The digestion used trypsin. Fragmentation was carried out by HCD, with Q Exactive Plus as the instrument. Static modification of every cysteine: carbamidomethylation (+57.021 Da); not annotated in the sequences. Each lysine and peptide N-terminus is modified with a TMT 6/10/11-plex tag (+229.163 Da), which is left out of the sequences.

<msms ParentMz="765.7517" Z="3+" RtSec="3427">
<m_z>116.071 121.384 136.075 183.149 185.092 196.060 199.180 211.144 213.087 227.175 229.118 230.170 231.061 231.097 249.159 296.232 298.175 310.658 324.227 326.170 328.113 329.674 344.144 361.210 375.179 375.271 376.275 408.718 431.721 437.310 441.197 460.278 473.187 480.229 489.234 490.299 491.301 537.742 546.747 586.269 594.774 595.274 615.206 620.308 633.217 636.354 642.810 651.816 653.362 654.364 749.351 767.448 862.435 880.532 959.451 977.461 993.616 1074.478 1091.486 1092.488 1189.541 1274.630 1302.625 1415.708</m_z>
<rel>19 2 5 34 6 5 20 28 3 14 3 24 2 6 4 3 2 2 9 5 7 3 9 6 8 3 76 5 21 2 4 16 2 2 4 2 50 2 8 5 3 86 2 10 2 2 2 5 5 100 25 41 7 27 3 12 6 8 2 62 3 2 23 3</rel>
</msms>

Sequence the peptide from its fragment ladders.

Precursor record: m/z 765.7517 | charge 3+ | neutral mass 2294.233 Da.

y series, C-terminal end first, starting from the mass of water plus a proton (19.018):
y1 376.275: +357.257 = K(+229.16)
y2 491.301: +115.026 = D
y3 654.364: +163.063 = Y
y4 767.448: +113.084 = L/I
y5 880.532: +113.084 = L/I
y6 993.616: +113.084 = L/I
Last y ion to MH+: 1301.62 = unidentified residues

b series | from N-terminus | start H+ (1.007):
b1 361.210: +360.203 = M with the terminal +229.16
b2 460.278: +99.068 = V
b3 620.308: +160.030 = C(+57.02)
b4 749.351: +129.043 = E
b5 862.435: +113.084 = L/I
b6 977.461: +115.026 = D
b7 1092.488: +115.027 = D
b8 1189.541: +97.053 = P
b9 1302.625: +113.084 = L/I
b10 1415.708: +113.083 = L/I

Result: MVCELDDPLILIYDK, 2294.231 Da (calculated). Note that the steps do not separate L from I.

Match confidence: 99%
Fragment annotation: {"imm(Y)": 136.075, "internal-PL-CO": 183.149, "internal-DP-CO": 185.092, "internal-LI-CO": 199.180, "internal-PL": 211.144, "internal-DP": 213.087, "internal-LI": 227.175, "internal-LD": 229.118, "cleaved tag": 230.170, "internal-DD": 231.061, "internal-PLI": 324.227, "internal-DPL": 326.170, "internal-DDP": 328.113, "internal-LDD": 344.144, "b1": 361.210, "y1": 376.275, "internal-PLIL": 437.310, "internal-LDDP": 441.197, "b2": 460.278, "internal-ELDD": 473.187, "y2": 491.301, "b3": 620.308, "y3-H2O": 636.354, "y3": 654.364, "b4": 749.351, "y4": 767.448, "b5": 862.435, "y5": 880.532, "b6-H2O": 959.451, "b6": 977.461, "y6": 993.616, "b7-H2O": 1074.478, "b7": 1092.488, "b8": 1189.541, "a9": 1274.630, "b9": 1302.625, "b10": 1415.708}